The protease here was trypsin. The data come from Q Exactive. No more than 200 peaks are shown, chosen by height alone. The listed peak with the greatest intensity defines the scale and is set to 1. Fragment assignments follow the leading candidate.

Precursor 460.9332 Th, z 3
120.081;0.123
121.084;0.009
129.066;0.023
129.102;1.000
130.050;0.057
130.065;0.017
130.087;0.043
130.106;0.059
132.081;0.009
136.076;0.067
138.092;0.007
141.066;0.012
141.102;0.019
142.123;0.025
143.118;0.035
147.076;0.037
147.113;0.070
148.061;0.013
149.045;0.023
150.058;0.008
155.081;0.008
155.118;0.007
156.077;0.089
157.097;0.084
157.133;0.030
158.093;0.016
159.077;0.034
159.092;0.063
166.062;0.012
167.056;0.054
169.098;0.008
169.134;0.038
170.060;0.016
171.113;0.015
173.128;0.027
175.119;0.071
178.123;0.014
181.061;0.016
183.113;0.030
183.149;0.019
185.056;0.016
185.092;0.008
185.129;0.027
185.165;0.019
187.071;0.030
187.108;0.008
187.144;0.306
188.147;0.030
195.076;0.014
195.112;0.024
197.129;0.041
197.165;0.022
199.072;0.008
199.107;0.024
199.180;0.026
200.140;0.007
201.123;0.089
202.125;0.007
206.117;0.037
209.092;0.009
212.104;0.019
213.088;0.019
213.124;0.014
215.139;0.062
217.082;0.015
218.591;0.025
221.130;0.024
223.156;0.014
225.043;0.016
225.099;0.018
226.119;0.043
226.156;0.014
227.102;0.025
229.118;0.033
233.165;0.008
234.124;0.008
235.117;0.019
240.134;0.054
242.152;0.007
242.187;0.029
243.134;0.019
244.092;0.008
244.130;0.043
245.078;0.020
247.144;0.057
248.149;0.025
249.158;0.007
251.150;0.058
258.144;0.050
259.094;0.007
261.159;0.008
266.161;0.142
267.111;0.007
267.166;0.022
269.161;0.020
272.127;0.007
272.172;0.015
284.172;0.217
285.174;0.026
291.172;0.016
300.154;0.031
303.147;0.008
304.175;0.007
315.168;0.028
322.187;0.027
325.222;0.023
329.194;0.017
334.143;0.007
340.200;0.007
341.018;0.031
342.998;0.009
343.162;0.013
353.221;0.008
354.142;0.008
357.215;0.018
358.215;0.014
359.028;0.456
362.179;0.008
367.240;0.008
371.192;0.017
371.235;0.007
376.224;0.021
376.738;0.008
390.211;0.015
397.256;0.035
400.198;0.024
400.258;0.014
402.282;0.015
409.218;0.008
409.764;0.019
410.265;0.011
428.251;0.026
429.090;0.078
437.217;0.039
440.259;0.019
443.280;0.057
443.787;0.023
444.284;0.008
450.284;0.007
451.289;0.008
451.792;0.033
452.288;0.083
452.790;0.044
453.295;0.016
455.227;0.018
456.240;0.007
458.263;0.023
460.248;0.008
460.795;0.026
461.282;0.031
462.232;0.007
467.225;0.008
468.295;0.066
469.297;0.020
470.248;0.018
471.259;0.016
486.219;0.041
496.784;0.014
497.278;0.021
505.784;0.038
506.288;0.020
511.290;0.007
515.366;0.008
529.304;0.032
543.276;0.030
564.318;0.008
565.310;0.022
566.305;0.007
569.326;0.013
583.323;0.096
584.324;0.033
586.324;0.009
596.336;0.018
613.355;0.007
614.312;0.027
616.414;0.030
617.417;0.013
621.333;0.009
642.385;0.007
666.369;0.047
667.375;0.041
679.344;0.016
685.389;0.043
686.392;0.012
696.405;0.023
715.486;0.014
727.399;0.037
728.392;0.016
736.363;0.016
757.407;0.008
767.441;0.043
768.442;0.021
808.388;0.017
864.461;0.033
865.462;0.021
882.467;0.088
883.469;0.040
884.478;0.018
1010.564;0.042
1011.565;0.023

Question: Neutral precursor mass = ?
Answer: 1379.778 Da [(m/z − 1.00728) × 3].

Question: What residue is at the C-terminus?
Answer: Lysine, i.e. K.

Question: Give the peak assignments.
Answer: 147.113 y1 +K | 284.172 y2 +H | 397.256 y3 +I | 468.295 y4 +A | 583.323 y5 +D | 696.405 y6 +L | 767.441 y7 +A | 882.467 y8 +D | 1010.564 y9 +K | 505.784 y9^2 | 157.097 b2 +GV | 258.144 b3 +T | 685.389 b7 | 130.087 y1-NH3 | 266.161 y2-H2O | 450.284 y4-H2O | 565.310 y5-H2O | 864.461 y8-H2O | 496.784 y9-H2O^2 | 240.134 b3-H2O | 353.221 b4-H2O | 596.336 b6-H2O | 129.102 a2 | 300.154 int(DAL) | 315.168 int(KDA) | 322.187 int(AIH) | 357.215 int(IKD) | 371.192 int(ALDA) | 428.251 int(IKDA) | 437.217 int(DAIH) | 458.263 int(TIKD) | 267.166 y2-H2O+i | 285.174 y2+i | 469.297 y4+i | 506.288 y9^2+i | 584.324 y5+i | 686.392 b7+i | 768.442 y7+i | 865.462 y8-H2O+i | 883.469 y8+i | 884.478 y8+2i | 1011.565 y9+i

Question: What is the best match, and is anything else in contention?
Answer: GVTIKDALDAIHK
Confidence: firm, 99%
Also possible: none found

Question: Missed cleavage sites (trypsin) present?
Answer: The sequence shows 1: after K5.

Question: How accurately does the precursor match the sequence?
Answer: Error in ppm: +0.4 (calculated m/z 460.9330).

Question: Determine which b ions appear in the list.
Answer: b2, b3 and b7.